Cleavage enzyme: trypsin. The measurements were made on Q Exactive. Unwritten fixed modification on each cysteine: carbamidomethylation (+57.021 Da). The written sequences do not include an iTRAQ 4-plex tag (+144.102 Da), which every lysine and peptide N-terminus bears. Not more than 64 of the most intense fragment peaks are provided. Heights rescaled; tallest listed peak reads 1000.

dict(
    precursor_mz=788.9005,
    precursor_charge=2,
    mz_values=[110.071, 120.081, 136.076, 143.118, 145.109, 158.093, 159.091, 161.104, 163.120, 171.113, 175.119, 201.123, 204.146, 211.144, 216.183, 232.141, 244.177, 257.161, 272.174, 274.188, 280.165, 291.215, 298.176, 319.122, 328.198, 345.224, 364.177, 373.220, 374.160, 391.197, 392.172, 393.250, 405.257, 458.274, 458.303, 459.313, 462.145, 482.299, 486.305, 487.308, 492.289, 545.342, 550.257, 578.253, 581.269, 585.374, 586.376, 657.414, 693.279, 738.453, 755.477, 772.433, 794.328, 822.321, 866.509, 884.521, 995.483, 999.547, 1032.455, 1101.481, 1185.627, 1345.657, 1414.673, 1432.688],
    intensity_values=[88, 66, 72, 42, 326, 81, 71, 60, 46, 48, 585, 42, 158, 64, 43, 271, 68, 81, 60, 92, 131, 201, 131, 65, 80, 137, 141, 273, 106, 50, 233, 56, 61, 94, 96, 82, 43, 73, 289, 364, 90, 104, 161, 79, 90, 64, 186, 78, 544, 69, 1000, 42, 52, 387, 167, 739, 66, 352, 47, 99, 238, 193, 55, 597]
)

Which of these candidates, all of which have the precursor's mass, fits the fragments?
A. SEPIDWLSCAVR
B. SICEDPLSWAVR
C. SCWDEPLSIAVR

Candidate C: SCWDEPLSIAVR. Matched b and y fragment ions: 5 for A, 5 for B and 15 for C.

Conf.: 99%
Marked peaks:
143.118	int AV-CO
145.109	intact tag
158.093	y1-NH3
159.091	imm(W)
171.113	int AV
175.119	y1
201.123	int LS
204.146	a1
211.144	int PL
232.141	b1
257.161	y2-NH3
274.188	y2
280.165	int PLS-H2O
298.176	int PLS
328.198	y3-NH3
345.224	y3
364.177	a2
374.160	b2-H2O
392.172	b2
462.145	int CWD
482.299	int PLSIA
545.342	y5
550.257	a3
578.253	b3
693.279	b4
738.453	y7-NH3
755.477	y7
794.328	a5
822.321	b5
866.509	y8-H2O
884.521	y8
999.547	y9
1032.455	b7
1101.481	b8-H2O
1185.627	y10
1345.657	y11